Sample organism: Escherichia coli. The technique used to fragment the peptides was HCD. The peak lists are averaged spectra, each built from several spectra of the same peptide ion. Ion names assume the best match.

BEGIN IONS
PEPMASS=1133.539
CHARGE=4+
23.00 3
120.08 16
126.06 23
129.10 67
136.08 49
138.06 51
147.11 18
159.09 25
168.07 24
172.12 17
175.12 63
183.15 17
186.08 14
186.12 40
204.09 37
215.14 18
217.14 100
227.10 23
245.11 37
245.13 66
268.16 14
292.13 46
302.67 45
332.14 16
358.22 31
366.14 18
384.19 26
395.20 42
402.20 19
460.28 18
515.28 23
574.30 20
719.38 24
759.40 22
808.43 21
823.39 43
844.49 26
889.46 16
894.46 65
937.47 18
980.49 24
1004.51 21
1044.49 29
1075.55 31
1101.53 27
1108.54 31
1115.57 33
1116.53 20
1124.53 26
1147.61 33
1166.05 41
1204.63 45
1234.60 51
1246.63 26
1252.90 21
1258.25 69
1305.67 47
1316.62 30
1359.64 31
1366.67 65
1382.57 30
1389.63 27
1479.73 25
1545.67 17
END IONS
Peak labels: 175.12 -> y1 +R | 844.49 -> y7 | 894.46 -> y15^2+ | 980.49 -> y17^2+ +GN(deam) | 1044.49 -> y18^2+ +Q | 1108.54 -> y19^2+ +Q | 1166.05 -> y20^2+ +D | 1234.60 -> y21^2+ +H | 823.39 -> y21^3+ | 1359.64 -> y23^2+ +SY | 1258.25 -> y33^3+ | 245.13 -> b2 +MI | 358.22 -> b3 +L | 574.30 -> b5 +TD | 759.40 -> b7 +GK | 217.14 -> a2 | 402.20 -> TDGK internal | 136.08 -> immonium Y
Match: MILTDGKPEIDDDTGLVSYHDQQGN(deam)AMQINRDDVSQIIER [highly likely, 85%]; or other [less likely, 15%]
Modified residues: deamidation on N25
Molecular formula: C189H304N54O71S2
Calculated monoisotopic mass: 4530.1279 Da
Intensity explained: 38%
Bonds covered: 13 of 39
Protein's organism: Escherichia coli